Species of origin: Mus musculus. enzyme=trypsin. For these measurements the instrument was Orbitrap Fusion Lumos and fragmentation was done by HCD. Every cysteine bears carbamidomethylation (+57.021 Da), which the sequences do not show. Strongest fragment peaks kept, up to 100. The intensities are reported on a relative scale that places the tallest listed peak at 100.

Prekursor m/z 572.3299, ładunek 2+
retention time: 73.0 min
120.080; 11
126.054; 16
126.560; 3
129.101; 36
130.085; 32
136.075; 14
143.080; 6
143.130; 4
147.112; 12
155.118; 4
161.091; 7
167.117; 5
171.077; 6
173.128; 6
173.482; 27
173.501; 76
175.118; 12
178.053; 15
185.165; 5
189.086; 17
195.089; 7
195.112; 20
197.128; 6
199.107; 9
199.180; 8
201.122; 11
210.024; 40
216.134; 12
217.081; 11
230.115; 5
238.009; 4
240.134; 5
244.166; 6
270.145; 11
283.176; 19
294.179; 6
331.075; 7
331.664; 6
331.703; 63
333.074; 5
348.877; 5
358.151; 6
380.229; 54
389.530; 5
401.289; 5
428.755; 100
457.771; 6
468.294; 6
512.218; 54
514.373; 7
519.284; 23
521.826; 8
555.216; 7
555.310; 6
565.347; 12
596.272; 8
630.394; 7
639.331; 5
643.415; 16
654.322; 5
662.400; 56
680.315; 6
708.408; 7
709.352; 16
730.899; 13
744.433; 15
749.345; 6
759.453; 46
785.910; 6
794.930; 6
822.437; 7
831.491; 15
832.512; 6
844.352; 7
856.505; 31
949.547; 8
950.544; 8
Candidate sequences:
  SSLPPPPPPVR	0.99
Modifications: none
Molecular formula: C53H86N14O14
Calculated mass: 1142.6448 Da
Precursor mass error: +0.4 ppm
Matched intensity: 35%
Backbone bonds with an ion: 6 of 10
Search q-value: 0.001
Source protein: Amyloid beta A4 precursor protein-binding family B member 1-interacting protein (Apbb1ip, Q8R5A3)
Measured neutral mass: 1142.645 Da
Residues the ladder does not order: S1-L3, P8-V10
Matched peaks:
ion	m/z
y1	175.118
y4	468.294
y5	565.347
y5(2+)	283.176
y6	662.400
y6(2+)	331.703
y7	759.453
y7(2+)	380.229
y8	856.505
y8(2+)	428.755
b3-18	270.145
int. PPV	294.179